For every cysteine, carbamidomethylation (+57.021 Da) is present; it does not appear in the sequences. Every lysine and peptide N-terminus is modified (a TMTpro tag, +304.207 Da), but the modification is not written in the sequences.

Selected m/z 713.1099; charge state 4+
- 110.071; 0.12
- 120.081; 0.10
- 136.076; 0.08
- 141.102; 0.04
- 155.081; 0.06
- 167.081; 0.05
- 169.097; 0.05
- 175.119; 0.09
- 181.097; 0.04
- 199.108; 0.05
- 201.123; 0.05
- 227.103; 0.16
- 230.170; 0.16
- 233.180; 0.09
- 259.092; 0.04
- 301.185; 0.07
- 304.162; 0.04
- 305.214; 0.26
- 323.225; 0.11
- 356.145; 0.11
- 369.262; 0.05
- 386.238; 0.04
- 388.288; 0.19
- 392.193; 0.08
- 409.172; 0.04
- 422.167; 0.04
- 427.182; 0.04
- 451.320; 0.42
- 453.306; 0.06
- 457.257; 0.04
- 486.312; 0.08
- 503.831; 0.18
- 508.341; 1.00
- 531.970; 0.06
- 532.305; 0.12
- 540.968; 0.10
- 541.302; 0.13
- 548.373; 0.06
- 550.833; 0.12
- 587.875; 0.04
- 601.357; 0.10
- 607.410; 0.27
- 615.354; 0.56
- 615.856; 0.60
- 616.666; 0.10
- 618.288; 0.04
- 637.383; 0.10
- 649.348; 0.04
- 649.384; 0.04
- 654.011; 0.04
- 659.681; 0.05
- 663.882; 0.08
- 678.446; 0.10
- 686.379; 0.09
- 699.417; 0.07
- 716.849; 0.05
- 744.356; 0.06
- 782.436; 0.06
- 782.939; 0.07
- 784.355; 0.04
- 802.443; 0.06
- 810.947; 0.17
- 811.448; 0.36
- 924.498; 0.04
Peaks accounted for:
451.320  y1
508.341  y2
607.410  y3
678.446  y4
486.312  b3^2
550.833  b4^2
615.354  b5^2
663.882  b6^2
356.145  internal EEP
427.182  internal PEEA
649.384  internal SKE
120.081  imm. F
305.214  cleaved tag
615.856  b5^2 isotope
Best match: FSKEEPVS[Phospho]S[Phospho]GPEEAVGK
Confidence: 0.99
Modified residues: phosphorylation on S8 and phosphorylation on S9 | Formula: C101[13C]21H198N22[15N]6O44P2 | Mass error: -0.5 ppm | Taxon: Homo sapiens

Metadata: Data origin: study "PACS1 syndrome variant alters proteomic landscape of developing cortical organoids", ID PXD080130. Sample organism: Homo sapiens. Conditions of this sample: material: cortical organoids. The peptides come from proteins digested with trypsin. Spectra were acquired by HCD fragmentation; the instrument was Orbitrap Fusion Lumos.